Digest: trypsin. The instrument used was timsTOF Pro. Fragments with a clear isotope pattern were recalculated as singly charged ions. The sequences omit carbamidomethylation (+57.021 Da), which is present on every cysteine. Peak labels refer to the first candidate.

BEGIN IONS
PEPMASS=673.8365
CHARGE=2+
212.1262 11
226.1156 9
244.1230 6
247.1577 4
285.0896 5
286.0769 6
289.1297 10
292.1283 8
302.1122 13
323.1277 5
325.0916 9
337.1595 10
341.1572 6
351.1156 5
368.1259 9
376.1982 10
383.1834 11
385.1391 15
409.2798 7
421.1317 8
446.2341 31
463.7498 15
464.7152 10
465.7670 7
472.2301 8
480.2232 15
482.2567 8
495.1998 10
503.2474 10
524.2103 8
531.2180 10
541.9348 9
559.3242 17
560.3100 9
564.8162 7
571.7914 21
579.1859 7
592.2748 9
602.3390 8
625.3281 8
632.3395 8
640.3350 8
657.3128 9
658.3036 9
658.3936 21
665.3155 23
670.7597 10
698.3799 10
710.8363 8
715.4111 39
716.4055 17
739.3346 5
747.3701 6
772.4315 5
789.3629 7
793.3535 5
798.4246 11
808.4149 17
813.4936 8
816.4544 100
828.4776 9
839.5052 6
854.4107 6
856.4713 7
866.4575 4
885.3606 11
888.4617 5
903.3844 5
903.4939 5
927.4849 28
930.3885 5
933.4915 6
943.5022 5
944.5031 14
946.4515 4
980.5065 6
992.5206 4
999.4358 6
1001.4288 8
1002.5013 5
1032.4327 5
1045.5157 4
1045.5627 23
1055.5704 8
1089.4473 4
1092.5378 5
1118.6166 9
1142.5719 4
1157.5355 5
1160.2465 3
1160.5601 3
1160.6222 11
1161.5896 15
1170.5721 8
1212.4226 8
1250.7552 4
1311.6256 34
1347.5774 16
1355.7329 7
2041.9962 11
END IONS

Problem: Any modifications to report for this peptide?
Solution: Modifications to report: none.

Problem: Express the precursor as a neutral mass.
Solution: The calculation (m/z − 1.00728) × 2 returns 1345.658 Da.

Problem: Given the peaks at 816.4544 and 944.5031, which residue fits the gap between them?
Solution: The difference is 128.0487, which corresponds to glutamine (Q), residue mass 128.0586.

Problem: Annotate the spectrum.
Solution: y8 = 816.4544, y7 = 715.4111, y4 = 446.2341, y9-NH3 = 927.4849, y10 = 1045.5627, precursor-NH3++ = 665.3155, y11-H2O++ = 571.7914, y6 = 658.3936, y5 = 559.3242, y9-H2O++ = 463.7498, y9 = 944.5031, b2 = 302.1122, y7-NH3 = 698.3799, b4 = 531.2180, y11-H2O = 1142.5719

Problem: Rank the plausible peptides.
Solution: WDTQTGVIAEAR
Estimated probability: 0.99
Alternatives: nothing close

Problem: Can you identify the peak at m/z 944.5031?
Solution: m/z 944.5031, ion y9, the last 9 residues (QTGVIAEAR), charge 1+.